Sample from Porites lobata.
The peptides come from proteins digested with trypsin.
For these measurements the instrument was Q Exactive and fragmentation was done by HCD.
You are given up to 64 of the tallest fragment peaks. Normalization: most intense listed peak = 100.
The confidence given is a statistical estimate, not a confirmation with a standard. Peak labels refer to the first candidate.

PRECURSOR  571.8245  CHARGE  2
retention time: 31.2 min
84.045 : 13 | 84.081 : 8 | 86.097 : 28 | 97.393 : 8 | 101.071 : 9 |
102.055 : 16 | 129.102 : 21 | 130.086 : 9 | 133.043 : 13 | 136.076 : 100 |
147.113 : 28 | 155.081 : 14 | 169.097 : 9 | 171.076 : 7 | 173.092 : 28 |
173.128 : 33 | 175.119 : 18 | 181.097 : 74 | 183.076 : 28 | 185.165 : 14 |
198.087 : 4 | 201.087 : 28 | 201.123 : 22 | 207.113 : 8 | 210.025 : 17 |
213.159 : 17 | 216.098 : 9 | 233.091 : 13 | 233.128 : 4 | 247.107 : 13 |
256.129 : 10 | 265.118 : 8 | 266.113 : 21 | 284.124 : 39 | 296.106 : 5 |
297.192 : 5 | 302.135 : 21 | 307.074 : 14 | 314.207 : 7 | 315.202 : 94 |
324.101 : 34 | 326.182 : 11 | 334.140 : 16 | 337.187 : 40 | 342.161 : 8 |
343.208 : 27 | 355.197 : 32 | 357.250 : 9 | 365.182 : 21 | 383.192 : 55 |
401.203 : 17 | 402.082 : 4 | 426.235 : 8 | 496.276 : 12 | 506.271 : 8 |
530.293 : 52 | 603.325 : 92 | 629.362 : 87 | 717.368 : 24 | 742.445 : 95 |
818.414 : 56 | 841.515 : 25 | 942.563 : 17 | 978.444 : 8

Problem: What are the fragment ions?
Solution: 84.045 E-H2O immonium, 84.081 K-NH3 immonium, 86.097 L/I immonium, 101.071 Q immonium, 102.055 a1, 129.102 y1-H2O, 130.086 y1-NH3, 147.113 y1, 169.097 internal PA, 173.092 a2, 183.076 b2-H2O, 185.165 internal VI-CO, 198.087 internal SQ-H2O, 201.087 b2, 201.123 y2-NH3, 213.159 internal VI, 216.098 internal SQ, 284.124 b3-H2O, 297.192 y3-H2O, 302.135 b3, 314.207 internal TVI, 315.202 y3, 383.192 b4-H2O, 401.203 b4, 426.235 y4-NH3, 496.276 b5-H2O, 530.293 y5, 629.362 y6, 742.445 y7, 841.515 y8, 942.563 y9

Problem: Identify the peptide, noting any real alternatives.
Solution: EATVIVSQPAK
Posterior probability: 0.99
Apparently also in the isolation window: YC(cam)TNPYPAR (2+), giving 175.119 y1, 324.101 b2, 343.208 y3, 506.271 y4, 603.325 y5, 717.368 y6, 818.414 y7, 978.444 y8